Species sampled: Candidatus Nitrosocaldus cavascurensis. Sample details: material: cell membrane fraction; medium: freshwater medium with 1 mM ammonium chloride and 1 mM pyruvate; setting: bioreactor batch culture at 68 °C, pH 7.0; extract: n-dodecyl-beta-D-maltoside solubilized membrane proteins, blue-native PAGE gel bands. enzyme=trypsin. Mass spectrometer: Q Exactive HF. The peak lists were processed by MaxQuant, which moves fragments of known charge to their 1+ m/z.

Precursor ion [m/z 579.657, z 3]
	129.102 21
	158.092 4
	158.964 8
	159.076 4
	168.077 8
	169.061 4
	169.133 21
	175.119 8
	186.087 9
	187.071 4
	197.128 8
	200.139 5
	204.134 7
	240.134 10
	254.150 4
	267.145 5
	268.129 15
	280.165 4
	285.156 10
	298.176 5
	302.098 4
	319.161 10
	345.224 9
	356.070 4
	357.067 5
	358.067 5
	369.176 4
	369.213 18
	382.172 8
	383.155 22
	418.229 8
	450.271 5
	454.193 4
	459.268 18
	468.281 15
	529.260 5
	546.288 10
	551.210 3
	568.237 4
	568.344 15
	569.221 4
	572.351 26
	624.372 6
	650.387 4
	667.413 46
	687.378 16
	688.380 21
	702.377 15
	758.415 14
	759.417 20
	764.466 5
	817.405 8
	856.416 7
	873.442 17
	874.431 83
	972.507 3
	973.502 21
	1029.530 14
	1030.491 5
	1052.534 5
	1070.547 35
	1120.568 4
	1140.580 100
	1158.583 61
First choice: AKPSLAVPVGDGVQVDGK, high
Formula: C76H129N21O25 | Matched intensity: 44% | Bond coverage: 11 of 17 | Species: Candidatus Nitrosocaldus | Residues whose order the peaks leave open: A1-K2, P3-A6, G12-V13, G17-K18
Fragment assignments: {"129.102": "y(1)-H2O", "200.139": "b(2)", "204.134": "y(2)", "254.150": "PVG internal", "280.165": "b(3)-NH3", "285.156": "GVQ internal", "298.176": "PSL internal", "319.161": "y(3)", "369.176": "PVGD internal", "369.213": "PSLA internal", "418.229": "y(4)", "468.281": "PSLAV internal", "529.260": "y(5)-NH3", "546.288": "y(5)", "568.344": "b(6)", "650.387": "b(7)-NH3", "667.413": "b(7)", "702.377": "y(7)", "758.415": "b(16)-H2O++", "764.466": "b(8)", "817.405": "y(8)", "856.416": "y(9)-H2O", "874.431": "y(9)", "973.502": "y(10)", "1052.534": "y(11)-H2O", "1070.547": "y(11)"}